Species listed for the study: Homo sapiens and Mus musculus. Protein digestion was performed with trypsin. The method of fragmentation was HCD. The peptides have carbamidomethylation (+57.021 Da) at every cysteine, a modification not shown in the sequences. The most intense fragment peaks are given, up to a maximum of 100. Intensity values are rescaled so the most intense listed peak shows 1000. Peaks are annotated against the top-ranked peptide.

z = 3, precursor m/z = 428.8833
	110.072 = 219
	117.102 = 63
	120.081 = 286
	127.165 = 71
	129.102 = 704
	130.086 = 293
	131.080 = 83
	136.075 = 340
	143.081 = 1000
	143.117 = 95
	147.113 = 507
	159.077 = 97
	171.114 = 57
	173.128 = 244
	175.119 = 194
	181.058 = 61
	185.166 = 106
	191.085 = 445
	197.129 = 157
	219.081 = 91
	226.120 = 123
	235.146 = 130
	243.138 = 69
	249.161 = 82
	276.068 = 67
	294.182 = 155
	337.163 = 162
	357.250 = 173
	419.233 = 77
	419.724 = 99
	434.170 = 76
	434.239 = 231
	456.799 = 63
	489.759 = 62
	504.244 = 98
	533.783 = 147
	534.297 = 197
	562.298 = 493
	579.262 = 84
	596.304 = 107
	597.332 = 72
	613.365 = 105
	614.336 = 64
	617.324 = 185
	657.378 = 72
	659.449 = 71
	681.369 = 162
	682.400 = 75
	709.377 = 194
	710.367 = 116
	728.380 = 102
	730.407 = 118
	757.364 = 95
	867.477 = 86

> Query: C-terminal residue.
K, that is, lysine.

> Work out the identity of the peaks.
y1 +K at 147.113, y2++ +N at 131.080, y4 +EN at 504.244, y5 +I at 617.324, y6 +L at 730.407, y7 +H at 867.477, y7++ at 434.239, y9++ +AQ at 533.783, b2 +SM at 219.081, y1-H2O at 129.102, y1-NH3 at 130.086, y8-NH3++ at 489.759, a2 at 191.085, internal AQH at 337.163, imm H at 110.072

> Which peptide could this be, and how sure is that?
SMAQHLIENNK
Est. probability: 99%